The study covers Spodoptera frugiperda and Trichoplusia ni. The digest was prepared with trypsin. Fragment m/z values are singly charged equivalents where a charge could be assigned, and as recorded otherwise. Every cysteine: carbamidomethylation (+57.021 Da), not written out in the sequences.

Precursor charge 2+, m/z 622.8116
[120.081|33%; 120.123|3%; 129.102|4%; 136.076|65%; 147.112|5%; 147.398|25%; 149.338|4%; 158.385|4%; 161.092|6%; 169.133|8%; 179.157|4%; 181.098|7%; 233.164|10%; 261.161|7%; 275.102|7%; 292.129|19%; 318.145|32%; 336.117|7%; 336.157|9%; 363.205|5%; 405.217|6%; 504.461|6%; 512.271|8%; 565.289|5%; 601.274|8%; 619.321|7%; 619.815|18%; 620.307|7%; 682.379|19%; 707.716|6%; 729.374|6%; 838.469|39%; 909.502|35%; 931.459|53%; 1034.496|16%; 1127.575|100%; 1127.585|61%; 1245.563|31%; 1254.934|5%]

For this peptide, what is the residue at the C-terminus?
Lysine, i.e. K.

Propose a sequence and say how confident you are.
DGYAGVGIYTTK
Est. probability: 0.99

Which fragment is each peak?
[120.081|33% unassigned; 120.123|3% unassigned; 129.102|4% y1-H2O; 136.076|65% Imm-Y; 147.112|5% y1; 147.398|25% unassigned; 149.338|4% unassigned; 158.385|4% unassigned; 161.092|6% unassigned; 169.133|8% unassigned; 179.157|4% unassigned; 181.098|7% unassigned; 233.164|10% unassigned; 261.161|7% unassigned; 275.102|7% unassigned; 292.129|19% internal GYA; 318.145|32% unassigned; 336.117|7% b3; 336.157|9% unassigned; 363.205|5% unassigned; 405.217|6% unassigned; 504.461|6% unassigned; 512.271|8% y4; 565.289|5% y11++; 601.274|8% unassigned; 619.321|7% unassigned; 619.815|18% unassigned; 620.307|7% unassigned; 682.379|19% y6; 707.716|6% unassigned; 729.374|6% unassigned; 838.469|39% y8; 909.502|35% y9; 931.459|53% unassigned; 1034.496|16% unassigned; 1127.575|100% unassigned; 1127.585|61% unassigned; 1245.563|31% unassigned; 1254.934|5% unassigned]

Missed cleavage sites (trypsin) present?
No.

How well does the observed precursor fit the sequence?
Error +0.1 ppm vs. calculated m/z 622.8115.

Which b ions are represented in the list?
b3.